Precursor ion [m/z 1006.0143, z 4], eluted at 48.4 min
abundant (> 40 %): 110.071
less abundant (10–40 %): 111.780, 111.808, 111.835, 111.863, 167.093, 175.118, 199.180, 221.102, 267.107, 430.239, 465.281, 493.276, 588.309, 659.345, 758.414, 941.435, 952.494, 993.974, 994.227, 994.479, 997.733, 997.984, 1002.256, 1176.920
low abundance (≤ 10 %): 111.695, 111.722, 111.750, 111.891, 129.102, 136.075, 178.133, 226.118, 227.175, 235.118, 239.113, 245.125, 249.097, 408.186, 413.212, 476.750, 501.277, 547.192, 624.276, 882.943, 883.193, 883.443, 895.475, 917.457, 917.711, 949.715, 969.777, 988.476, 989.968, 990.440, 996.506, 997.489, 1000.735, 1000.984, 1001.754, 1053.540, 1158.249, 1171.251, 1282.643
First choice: LIEHPSSSHQMLSEIRPQAIEQVQTQTH(cam)VASAPASR (40%)
Fragment annotation:
110.071: immonium H
175.118: y1
199.180: a2
226.118: internal-PQ
227.175: b2
235.118: internal-HP
239.113: internal-EH-CO
245.125: y2-NH3
249.097: internal-EH-H2O
267.107: internal-EH
413.212: y4-NH3
430.239: y4
465.281: a4
476.750: y9²⁺
493.276: b4
501.277: y5
588.309: y6
624.276: internal-PSSSHQ
659.345: y7
758.414: y8
952.494: y9
988.476: b9
1001.754: parent-NH3⁴⁺
1053.540: y10
1176.920: y32³⁺
1282.643: y12

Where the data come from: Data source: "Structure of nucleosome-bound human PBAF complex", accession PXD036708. The material is from Homo sapiens. Digestion of the proteins employed trypsin. How were the spectra acquired? On Q Exactive, using HCD.